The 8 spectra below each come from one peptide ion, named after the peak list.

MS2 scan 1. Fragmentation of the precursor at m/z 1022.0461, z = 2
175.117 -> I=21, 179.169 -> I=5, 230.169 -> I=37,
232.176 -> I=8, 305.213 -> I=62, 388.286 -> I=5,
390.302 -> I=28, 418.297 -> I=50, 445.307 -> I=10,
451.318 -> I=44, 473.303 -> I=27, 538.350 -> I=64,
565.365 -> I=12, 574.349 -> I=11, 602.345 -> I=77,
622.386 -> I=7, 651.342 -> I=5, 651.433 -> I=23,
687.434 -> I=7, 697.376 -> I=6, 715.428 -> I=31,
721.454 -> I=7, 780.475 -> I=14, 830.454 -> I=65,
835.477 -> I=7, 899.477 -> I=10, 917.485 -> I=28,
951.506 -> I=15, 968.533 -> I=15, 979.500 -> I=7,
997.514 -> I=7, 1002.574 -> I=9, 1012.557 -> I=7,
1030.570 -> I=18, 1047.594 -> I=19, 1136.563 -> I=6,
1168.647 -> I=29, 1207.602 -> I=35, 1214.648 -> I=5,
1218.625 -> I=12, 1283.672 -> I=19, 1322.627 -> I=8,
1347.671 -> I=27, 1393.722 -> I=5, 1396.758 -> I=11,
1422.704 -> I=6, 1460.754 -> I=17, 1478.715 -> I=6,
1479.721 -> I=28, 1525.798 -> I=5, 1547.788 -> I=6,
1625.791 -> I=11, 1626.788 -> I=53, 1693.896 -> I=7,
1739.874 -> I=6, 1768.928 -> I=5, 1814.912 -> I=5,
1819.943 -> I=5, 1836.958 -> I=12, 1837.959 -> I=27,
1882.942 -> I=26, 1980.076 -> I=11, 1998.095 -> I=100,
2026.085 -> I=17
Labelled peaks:
ion	m/z
y1 +R	175.117
y5	651.342
y10	1136.563
y11 +A	1207.602
y12 +D	1322.627
y14 +GV	1478.715
y15 +F	1625.791
b1 +(tmtpro)-I	418.297
b2 +F	565.365
b3 +G	622.386
b4 +V	721.454
a1	390.302
tag ion	305.213
Possible identities:
1) (tmtpro)-IFGVDANTGNVLAYER (confidence 0.99)
Chemical formula: C85[13C]7H144N22[15N]2O28
Source protein: Cadherin-5 (Cdh5, P55284)

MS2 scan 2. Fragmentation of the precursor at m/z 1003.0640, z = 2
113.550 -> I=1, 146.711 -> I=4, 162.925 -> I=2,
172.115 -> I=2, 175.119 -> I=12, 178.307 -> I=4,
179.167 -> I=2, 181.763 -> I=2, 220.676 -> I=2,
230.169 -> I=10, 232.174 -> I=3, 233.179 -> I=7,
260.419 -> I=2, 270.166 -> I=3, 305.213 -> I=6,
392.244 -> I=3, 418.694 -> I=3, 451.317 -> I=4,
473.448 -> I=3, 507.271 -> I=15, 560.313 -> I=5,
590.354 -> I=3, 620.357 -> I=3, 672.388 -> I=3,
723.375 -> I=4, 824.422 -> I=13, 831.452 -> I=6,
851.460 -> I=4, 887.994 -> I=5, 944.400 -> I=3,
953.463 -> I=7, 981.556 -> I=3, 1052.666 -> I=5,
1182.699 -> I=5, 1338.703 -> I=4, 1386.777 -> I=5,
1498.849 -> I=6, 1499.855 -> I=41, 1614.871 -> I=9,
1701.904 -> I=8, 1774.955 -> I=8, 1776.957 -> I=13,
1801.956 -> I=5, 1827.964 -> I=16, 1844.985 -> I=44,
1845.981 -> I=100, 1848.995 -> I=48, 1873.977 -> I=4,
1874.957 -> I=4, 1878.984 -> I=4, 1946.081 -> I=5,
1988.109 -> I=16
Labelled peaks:
ion	m/z
y1 +R	175.119
y5	560.313
y6 +Y	723.375
y7 +T	824.422
y8 +E	953.463
y10 +LK(tmtpro)	1498.849
b1 +(tmtpro)-S	392.244
b2 +D	507.271
b3 +L	620.357
b4 +K(tmtpro)	1052.666
tag ion	305.213
Possible identities:
1) (tmtpro)-SDLK(tmtpro)ETYSQLGR (confidence 0.90)
Chemical formula: C75[13C]14H147N19[15N]4O28
Source protein: Myosin regulatory light chain 2, atrial isoform (Myl7, Q9QVP4)

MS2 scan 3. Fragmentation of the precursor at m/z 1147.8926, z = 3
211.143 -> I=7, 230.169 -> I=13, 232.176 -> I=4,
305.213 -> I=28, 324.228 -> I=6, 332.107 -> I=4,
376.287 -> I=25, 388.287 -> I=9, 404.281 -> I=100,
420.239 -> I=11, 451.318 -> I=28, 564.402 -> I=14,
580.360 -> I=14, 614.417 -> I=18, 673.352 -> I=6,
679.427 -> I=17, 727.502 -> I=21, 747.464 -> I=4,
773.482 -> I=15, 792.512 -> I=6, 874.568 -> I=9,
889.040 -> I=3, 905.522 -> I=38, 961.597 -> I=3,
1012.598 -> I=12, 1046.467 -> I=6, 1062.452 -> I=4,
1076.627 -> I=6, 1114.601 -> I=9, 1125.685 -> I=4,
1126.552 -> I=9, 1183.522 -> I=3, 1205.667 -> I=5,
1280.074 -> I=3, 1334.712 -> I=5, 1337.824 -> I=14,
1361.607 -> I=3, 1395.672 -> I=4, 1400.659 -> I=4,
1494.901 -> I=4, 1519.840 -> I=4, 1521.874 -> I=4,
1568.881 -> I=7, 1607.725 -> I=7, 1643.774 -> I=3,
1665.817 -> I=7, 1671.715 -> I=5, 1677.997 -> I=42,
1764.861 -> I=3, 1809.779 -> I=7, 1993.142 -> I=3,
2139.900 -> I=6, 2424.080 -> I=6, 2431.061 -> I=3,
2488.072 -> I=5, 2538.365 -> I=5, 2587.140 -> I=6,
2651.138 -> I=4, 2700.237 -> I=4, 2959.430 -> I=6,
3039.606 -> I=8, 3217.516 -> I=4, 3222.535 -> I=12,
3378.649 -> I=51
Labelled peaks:
ion	m/z
y1 +K[+304.2071]	451.318
y2 +E	580.360
y3 +V	679.427
y4 +I	792.512
y6 +GY	1012.598
y7 +I	1125.685
y12	1568.881
b1 +[+304.2071]-D	420.239
b11	1671.715
b11-CH4SO	1607.725
b13-CH4SO	1809.779
b17-CH4SO	2139.900
parent-CH4SO³⁺	1126.552
tag ion	305.213
Possible identities:
1) [+304.2071]-DSM[+15.9949]TVC[+45.9877]WNRPDSDGGSEIIGYIVEK[+304.2071] (confidence 0.90)
Source protein: Titin (Ttn, A2ASS6)

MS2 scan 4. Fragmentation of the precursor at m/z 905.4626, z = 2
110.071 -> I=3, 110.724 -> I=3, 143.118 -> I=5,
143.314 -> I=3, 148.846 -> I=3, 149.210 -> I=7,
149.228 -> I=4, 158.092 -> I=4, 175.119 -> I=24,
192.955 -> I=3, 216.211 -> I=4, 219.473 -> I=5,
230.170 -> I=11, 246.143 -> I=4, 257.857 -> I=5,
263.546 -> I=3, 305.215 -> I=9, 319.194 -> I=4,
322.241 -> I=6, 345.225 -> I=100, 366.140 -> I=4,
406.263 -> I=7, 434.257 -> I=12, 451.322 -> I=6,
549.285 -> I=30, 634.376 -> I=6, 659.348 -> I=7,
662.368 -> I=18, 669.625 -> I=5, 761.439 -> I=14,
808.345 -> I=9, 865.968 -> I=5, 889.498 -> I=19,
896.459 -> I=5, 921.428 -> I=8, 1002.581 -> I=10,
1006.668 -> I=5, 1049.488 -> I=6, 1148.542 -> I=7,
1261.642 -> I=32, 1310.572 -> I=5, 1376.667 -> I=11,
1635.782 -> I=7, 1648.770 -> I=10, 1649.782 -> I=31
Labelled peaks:
ion	m/z
y1 +R	175.119
y3 +GI	345.225
y7	659.348
y8 +C[+45.9877]	808.345
y9 +I	921.428
y10 +Q	1049.488
y12 +LV	1261.642
y13 +D	1376.667
b1 +[+304.2071]-E	434.257
b2 +D	549.285
b3 +L	662.368
b4 +V	761.439
b5 +Q	889.498
b6 +I	1002.581
y1-NH3	158.092
a1	406.263
a3	634.376
parent-H2O²⁺	896.459
tag ion	305.215
Possible identities:
1) [+304.2071]-EDLVQIC[+45.9877]GAADGIR (confidence 0.90)
Source protein: Upstream-binding protein 1 (Ubp1, Q811S7)

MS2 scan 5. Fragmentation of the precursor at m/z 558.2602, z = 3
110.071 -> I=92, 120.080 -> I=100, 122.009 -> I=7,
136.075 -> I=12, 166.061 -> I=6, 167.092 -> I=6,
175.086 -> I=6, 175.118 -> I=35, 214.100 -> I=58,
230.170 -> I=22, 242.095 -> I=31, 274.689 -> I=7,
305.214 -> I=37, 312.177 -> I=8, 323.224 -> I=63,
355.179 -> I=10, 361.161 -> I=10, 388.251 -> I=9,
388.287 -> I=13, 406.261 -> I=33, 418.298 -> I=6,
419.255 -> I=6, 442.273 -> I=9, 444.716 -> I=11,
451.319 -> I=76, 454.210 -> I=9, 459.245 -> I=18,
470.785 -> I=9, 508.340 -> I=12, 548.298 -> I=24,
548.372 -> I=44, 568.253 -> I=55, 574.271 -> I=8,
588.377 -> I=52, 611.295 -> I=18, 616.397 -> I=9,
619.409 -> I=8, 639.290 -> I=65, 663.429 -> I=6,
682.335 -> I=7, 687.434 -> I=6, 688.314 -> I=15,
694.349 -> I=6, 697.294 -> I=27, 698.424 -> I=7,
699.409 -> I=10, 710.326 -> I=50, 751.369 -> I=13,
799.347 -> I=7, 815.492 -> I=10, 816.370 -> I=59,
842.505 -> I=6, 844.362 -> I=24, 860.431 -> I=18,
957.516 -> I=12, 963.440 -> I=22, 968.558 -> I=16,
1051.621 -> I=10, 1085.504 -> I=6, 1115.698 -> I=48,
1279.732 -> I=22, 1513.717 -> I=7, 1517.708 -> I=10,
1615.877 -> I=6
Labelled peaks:
ion	m/z
y1 +R	175.118
y2 +H	312.177
y3 +F	459.245
y4 +D	574.271
y5 +N	688.314
y7 +GA	816.370
y8 +F	963.440
b1 +[+304.2071]-C[+45.9877]	454.210
b2 +N	568.253
b3 +A	639.290
b4 +A	710.326
y7-NH3	799.347
a3	611.295
a4	682.335
imm H	110.071
imm F	120.080
tag ion	305.214
Possible identities:
1) [+304.2071]-C[+45.9877]NAAFGANDFHR (confidence 0.90)
Source protein: E3 ubiquitin-protein ligase BRE1A (Rnf20, Q5DTM8)

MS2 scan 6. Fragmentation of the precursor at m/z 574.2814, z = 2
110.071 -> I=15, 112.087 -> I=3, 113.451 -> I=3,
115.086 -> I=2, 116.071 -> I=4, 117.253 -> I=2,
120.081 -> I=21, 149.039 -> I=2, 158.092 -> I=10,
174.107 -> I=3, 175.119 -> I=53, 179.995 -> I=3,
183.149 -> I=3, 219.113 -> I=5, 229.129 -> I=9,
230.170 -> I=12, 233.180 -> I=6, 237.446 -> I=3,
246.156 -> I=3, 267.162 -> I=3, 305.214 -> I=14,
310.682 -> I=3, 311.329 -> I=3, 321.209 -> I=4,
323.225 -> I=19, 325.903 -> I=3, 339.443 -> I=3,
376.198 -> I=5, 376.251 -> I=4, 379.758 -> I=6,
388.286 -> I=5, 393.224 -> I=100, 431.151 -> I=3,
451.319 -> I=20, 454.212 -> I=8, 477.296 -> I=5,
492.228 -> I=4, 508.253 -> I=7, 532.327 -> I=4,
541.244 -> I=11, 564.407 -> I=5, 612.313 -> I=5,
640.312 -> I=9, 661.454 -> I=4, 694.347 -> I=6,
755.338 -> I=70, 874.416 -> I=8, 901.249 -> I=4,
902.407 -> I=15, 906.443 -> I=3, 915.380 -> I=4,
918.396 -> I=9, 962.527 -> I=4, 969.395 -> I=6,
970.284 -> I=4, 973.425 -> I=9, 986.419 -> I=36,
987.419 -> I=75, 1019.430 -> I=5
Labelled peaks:
ion	m/z
y1 +R	175.119
y2 +A	246.156
y3 +F	393.224
y4 +D	508.253
y6 +SV	694.347
b1 +[+304.2071]-C[+45.9877]	454.212
b2 +S	541.244
b3 +V	640.312
b4 +D	755.338
b5 +F	902.407
y1-NH3	158.092
y2-NH3	229.129
y3-NH3	376.198
a3	612.313
a5	874.416
internal-FA	219.113
imm R-NH3	112.087
imm F	120.081
tag ion	305.214
Possible identities:
1) [+304.2071]-C[+45.9877]SVDFAR (confidence 0.90)
Source protein: Leukotriene A-4 hydrolase (Lta4h, P24527)

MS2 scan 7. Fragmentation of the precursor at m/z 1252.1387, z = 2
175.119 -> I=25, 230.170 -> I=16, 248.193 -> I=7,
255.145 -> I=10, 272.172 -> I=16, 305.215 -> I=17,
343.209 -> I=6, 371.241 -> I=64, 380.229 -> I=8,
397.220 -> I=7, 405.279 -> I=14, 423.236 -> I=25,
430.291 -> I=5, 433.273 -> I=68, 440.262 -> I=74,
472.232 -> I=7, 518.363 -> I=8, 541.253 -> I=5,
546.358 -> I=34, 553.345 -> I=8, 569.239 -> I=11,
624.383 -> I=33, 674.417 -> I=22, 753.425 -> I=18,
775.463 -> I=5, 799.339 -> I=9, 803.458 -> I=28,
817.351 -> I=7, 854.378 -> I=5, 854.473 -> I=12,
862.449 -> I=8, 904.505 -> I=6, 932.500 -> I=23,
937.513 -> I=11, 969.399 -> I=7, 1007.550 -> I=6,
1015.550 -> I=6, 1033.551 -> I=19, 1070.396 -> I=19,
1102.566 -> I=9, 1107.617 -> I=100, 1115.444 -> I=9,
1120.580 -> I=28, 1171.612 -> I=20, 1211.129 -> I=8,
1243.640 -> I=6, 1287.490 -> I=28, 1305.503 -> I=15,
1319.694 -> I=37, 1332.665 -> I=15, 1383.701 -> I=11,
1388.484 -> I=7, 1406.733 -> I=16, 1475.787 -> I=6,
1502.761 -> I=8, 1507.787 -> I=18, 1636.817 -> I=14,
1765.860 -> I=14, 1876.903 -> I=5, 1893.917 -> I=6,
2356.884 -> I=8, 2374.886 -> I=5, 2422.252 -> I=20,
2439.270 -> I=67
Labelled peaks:
ion	m/z
y1 +R	175.119
y3 +PA	343.209
y4 +P	440.262
y5 +L	553.345
y6 +A	624.383
y7 +E	753.425
y8 +T	854.473
y11 +GIM(ox)	1171.612
y13 +PD	1383.701
b1 +(tmtpro)-Q	433.273
b2 +L	546.358
b3 +Q	674.417
b4 +E	803.458
b5 +E	932.500
b6 +T	1033.551
b7 +S	1120.580
b9 +PD	1332.665
b11 +GI	1502.761
y4-NH3	423.236
y9-CH4SO	937.513
y11-CH4SO	1107.617
y13-CH4SO	1319.694
y14-CH4SO	1406.733
y16-CH4SO	1636.817
y17-CH4SO	1765.860
y18-CH4SO	1893.917
b7-H2O	1102.566
a1	405.279
a2	518.363
a4	775.463
a5	904.505
tag ion	305.215
Possible identities:
1) (tmtpro)-QLQEETSPDGIM(ox)TEALPPAR (confidence 0.95)
2) (tmtpro)-QLQEETSPDGIM(ox)TEALPAPR (confidence 0.05)
The order of two neighbouring residues is in doubt.
Chemical formula: C100[13C]7H176N26[15N]2O38S
Source protein: NADH dehydrogenase [ubiquinone] 1 beta subcomplex subunit 9 (Ndufb9, Q9CQJ8)

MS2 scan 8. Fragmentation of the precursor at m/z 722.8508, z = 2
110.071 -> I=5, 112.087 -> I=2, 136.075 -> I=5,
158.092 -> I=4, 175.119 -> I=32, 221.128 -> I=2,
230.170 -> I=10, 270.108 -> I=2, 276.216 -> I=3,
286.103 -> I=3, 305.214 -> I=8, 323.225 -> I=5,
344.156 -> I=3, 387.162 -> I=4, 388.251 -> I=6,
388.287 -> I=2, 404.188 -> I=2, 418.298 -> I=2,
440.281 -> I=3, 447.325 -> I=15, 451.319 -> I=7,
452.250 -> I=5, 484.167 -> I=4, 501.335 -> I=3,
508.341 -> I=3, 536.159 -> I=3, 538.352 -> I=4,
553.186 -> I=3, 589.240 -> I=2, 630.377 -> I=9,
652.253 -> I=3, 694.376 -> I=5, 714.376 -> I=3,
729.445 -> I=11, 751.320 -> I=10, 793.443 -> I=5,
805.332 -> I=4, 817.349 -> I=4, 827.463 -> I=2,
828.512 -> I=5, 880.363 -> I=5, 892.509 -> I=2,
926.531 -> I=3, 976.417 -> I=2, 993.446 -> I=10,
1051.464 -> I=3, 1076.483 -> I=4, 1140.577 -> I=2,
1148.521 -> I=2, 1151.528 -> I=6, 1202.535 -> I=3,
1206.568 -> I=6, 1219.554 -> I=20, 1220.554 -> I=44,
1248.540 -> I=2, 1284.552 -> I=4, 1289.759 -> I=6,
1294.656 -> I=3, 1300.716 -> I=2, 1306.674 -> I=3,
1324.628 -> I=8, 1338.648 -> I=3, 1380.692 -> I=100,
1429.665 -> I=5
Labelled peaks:
ion	m/z
y1 +R	175.119
y3 +ND	404.188
y4 +C[+45.9877]	553.186
y5 +V	652.253
y6 +V	751.320
y7 +E	880.363
y8 +I	993.446
b1 +[+304.2071]-M[+15.9949]	452.250
b3 +IE	694.376
b4 +V	793.443
b5 +V	892.509
y1-NH3	158.092
y3-NH3	387.162
y4-NH3	536.159
y8-NH3	976.417
b2-CH4SO	501.335
b3-CH4SO	630.377
b4-CH4SO	729.445
b5-CH4SO	828.512
imm R-NH3	112.087
tag ion	305.214
Possible identities:
1) [+304.2071]-M[+15.9949]IEVVC[+45.9877]NDR (confidence 0.90)

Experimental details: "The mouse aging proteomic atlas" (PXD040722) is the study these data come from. The sample material stems from Mus musculus. Peptides were produced with trypsin as the protease. The peptides were measured on Orbitrap Fusion Lumos.